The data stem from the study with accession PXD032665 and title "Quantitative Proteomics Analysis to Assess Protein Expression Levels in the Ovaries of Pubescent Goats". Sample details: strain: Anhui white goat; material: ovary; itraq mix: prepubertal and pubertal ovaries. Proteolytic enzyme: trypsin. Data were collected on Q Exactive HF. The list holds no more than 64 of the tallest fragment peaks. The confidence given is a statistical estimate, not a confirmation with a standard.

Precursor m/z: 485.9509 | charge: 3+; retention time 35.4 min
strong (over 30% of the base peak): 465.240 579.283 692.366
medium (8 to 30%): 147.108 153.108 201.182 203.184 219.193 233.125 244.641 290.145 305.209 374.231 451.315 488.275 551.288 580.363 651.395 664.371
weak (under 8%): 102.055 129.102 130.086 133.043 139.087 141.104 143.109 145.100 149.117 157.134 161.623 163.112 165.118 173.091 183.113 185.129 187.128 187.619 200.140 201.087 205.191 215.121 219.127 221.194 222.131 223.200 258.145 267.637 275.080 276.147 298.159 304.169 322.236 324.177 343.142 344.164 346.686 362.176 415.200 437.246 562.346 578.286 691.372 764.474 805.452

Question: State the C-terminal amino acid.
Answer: K (lysine).

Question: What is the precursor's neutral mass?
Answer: The value is 1454.831 Da, the product of (m/z − 1.00728) and 3.

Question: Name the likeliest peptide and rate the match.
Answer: {"(itraq8)-C(cam)NLLAEK(itraq8)": "99%"}

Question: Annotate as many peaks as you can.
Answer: 102.055 [immonium E] | 133.043 [immonium C(cam)] | 157.134 [int(LA-CO)] | 173.091 [int(AE-CO)] | 185.129 [int(LA)] | 201.087 [int(AE)] | 305.209 [whole tag] | 374.231 [y4-NH3(2+)] | 437.246 [a1] | 451.315 [y1] | 465.240 [b1] | 551.288 [a2] | 562.346 [y2-H2O] | 579.283 [b2] | 580.363 [y2] | 651.395 [y3] | 664.371 [a3] | 692.366 [b3] | 764.474 [y4] | 805.452 [b4]

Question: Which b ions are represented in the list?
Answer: b1, b2, b3 and b4.